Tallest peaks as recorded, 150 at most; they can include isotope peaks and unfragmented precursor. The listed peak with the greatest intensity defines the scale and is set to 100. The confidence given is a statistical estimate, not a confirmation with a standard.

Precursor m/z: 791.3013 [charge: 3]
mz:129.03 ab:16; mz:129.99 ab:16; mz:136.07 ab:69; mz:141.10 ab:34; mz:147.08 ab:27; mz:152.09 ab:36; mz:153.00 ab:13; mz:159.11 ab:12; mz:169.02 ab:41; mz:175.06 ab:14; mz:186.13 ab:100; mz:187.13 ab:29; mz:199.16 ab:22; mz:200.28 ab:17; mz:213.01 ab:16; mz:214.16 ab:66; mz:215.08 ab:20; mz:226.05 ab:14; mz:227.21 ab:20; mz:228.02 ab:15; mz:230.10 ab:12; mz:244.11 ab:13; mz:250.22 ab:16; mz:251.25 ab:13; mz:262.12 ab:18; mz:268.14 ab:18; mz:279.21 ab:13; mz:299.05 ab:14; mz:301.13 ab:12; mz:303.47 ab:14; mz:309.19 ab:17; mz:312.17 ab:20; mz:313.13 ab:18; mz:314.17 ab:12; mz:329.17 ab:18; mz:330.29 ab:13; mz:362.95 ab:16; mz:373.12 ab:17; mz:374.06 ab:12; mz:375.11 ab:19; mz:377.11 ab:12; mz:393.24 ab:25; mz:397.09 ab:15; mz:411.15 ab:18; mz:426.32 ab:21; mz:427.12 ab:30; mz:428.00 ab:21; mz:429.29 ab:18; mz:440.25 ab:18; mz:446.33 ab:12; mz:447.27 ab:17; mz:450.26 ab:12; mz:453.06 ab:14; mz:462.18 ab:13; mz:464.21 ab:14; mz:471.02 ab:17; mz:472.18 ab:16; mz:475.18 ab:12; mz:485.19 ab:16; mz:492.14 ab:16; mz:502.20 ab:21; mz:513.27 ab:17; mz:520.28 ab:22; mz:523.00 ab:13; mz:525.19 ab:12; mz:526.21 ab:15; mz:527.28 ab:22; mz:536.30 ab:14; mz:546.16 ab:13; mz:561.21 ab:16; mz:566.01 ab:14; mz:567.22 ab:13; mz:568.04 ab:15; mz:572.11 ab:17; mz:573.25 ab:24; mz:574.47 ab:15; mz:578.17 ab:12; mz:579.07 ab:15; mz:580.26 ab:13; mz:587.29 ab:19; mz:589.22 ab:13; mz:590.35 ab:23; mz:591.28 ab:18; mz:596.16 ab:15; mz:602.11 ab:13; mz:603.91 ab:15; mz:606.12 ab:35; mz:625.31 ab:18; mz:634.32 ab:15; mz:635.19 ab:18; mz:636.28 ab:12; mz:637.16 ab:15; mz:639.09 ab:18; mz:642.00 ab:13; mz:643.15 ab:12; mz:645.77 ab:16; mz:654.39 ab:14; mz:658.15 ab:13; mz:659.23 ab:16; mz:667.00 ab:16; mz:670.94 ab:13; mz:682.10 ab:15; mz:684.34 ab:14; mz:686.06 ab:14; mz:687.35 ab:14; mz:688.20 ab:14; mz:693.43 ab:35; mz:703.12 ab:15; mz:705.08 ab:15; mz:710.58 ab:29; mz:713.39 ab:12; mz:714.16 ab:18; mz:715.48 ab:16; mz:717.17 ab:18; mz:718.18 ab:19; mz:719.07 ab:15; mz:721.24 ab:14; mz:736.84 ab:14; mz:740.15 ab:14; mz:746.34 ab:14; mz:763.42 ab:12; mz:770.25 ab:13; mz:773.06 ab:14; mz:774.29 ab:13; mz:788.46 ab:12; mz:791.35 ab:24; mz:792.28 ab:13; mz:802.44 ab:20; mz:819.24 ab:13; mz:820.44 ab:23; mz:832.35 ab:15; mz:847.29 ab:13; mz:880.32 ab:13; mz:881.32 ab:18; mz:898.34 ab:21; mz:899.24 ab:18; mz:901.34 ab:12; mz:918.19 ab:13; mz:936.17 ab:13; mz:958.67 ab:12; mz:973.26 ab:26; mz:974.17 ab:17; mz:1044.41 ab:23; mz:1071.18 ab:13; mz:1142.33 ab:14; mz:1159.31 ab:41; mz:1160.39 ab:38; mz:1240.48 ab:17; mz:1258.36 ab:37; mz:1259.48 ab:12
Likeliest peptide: NVVNYDNVVDAGS[Phospho]ET[Phospho]DEEDK, confident, 98%
PTMs: phosphorylation on S13 and phosphorylation on T15
Theoretical neutral mass: 2370.8778 Da
Matched intensity: 16%
Cleavages seen: 8 of 19
Protein match: Zinc finger E-box-binding homeobox 2 (Zeb2, Q9R0G7)
Position in protein: 24-43
Protein's organism: Mus musculus
Measured neutral mass: 2370.882 Da
Order not fixed by the main ion series: N1-V2, V3-N4, D6-D10, A11-T15
Peak annotations:
136.07  imm(Y)
147.08  y1
186.13  a2
214.16  b2
262.12  y2
427.12  b4
502.20  y4-18
520.28  y4
573.25  b5-17
590.35  b5
635.19  y5
687.35  b6-18
1240.48  y10

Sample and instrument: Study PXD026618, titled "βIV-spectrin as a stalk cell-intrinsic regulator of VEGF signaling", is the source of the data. Organism: Mus musculus. Conditions of this sample: material: endothelial cells; extract: phosphopeptide enrichment, TiO2. Instrument used: Orbitrap Fusion Lumos. Fragments were measured at unit resolution, so match them within 0.5 m/z.